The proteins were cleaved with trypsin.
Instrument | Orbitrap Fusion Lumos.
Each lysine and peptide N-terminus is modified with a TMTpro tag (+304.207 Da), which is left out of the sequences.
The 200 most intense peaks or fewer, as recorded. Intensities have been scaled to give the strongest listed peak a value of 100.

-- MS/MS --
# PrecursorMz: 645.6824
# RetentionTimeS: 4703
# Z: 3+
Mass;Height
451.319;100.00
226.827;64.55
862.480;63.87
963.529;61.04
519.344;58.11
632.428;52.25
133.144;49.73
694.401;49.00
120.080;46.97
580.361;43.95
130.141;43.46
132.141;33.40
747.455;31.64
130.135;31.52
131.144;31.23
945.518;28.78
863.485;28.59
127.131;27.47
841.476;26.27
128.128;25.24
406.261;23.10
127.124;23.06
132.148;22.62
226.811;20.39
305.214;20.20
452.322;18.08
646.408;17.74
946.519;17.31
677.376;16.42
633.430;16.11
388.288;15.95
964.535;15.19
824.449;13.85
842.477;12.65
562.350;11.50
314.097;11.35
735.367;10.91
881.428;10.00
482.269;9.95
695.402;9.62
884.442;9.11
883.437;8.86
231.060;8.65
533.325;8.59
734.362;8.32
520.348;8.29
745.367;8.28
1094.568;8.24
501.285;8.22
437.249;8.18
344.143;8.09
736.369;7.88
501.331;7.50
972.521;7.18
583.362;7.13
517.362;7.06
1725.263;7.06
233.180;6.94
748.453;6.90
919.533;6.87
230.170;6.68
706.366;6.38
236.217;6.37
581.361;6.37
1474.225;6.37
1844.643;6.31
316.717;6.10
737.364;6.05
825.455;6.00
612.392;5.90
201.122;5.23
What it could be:
1. TLIDDTMFNEK [confident, 99%]
Chemical formula: C73[13C]14H141N15[15N]4O27S
Explained intensity: 77%
Backbone bonds with an ion: 10 of 10
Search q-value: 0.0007
Protein: Citrate synthase (citZ, Q6MQB4)
Species: Bdellovibrio bacteriovorus
Precursor neutral mass: 1934.025 Da
Termini: one end was not made by the enzyme
Order not shown by the fragments: none
Labelled peaks: y(1) 451.32, b(5) 862.48, b(6) 963.53, b(2) 519.34, b(3) 632.43, reporter ion 133.14, y(3) 694.40, Imm-F 120.08, y(2) 580.36, reporter ion 130.14, reporter ion 132.14, b(4) 747.46, reporter ion 130.14, reporter ion 131.14, b(6)-H2O 945.52, b(5) M+1 863.49, reporter ion 127.13, y(4) 841.48, reporter ion 128.13, b(1) 406.26, reporter ion 127.12, reporter ion 132.15, whole tag 305.21, y(1) M+1 452.32, b(6)-H2O M+1 946.52, y(3)-NH3 677.38, b(3) M+1 633.43, b(6) M+1 964.54, y(4)-NH3 824.45, y(4) M+1 842.48, y(2)-H2O 562.35, y(3) M+1 695.40, DD internal 231.06, b(2) M+1 520.35, b(7) 1094.57, IDD internal 344.14, b(2)-H2O 501.33, b(4) M+1 748.45, y(2) M+1 581.36, y(4)-NH3 M+1 825.46